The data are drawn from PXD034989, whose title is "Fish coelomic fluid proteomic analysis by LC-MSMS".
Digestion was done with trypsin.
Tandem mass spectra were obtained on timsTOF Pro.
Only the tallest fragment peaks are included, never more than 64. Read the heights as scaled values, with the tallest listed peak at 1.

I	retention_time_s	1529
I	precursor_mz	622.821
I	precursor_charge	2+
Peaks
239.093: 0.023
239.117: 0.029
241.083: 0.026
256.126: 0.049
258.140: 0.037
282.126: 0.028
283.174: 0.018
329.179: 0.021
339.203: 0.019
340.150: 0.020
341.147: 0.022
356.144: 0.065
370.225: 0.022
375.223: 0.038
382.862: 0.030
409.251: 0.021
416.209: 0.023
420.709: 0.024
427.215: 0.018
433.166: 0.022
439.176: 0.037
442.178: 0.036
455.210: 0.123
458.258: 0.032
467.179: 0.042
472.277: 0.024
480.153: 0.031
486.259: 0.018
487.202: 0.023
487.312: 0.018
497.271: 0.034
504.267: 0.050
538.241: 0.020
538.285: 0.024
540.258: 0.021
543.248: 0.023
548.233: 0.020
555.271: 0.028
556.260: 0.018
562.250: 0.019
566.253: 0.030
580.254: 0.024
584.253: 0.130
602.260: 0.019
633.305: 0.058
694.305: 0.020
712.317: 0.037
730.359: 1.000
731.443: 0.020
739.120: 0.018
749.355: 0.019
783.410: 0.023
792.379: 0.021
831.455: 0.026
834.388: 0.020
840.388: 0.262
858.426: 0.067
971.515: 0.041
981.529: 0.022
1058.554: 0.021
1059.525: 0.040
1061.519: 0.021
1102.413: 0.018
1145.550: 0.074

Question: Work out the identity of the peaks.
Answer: {"y3": 375.22, "y4": 504.27, "y5": 633.31, "y6": 730.36, "y7": 858.43, "y8": 971.52, "y8^2": 486.26, "y9": 1058.55, "y10": 1145.55, "y2-H2O": 258.14, "y7-H2O^2": 420.71, "b3-H2O": 256.13, "b5-H2O": 497.27, "internal-LQP": 339.20, "internal-PEE": 356.14, "internal-EEVE": 487.20, "internal-PEEVE": 584.25}

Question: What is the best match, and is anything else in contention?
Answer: VSSLQPEEVEK (0.99)

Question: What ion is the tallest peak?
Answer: m/z: 730.359 | Ion: y6 | Description: the last 6 residues (PEEVEK), charge 1+

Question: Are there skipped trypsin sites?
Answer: None were missed.